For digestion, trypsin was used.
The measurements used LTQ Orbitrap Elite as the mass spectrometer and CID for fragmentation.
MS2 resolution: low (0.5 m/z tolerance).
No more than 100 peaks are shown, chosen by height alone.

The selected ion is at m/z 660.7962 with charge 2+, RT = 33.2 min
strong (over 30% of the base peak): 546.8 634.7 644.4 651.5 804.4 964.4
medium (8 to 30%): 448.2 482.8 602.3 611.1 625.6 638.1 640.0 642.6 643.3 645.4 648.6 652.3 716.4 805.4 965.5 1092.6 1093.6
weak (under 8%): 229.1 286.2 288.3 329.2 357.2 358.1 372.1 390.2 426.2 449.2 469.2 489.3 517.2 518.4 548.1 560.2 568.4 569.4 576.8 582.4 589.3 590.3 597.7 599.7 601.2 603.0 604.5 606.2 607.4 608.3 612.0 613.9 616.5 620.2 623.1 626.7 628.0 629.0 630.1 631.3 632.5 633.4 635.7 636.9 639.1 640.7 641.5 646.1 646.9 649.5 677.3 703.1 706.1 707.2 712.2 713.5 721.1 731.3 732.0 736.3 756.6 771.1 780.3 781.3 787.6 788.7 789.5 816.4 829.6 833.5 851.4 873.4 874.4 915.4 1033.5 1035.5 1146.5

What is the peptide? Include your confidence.
VEGAC(+57.02)C(+57.02)PVC(+57.02)LR
Assignment confidence: high, 99%
Other contenders: none found

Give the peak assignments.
{"288.3": "y2 +LR", "448.2": "y3 +C(+57.02)", "644.4": "y5 +PV", "804.4": "y6 +C(+57.02)", "964.4": "y7 +C(+57.02)", "482.8": "y7^2", "1035.5": "y8 +A", "1092.6": "y9 +G", "546.8": "y9^2", "611.1": "y10^2 +E", "229.1": "b2 +VE", "286.2": "b3 +G", "357.2": "b4 +A", "517.2": "b5 +C(+57.02)", "677.3": "b6 +C(+57.02)", "873.4": "b8 +PV", "1146.5": "b10 +C(+57.02)L", "602.3": "y10-18^2", "329.2": "a4", "651.5": "precursor-18^2", "449.2": "y3 13C", "645.4": "y5 13C", "805.4": "y6 13C", "874.4": "b8 13C", "965.5": "y7 13C", "1093.6": "y9 13C"}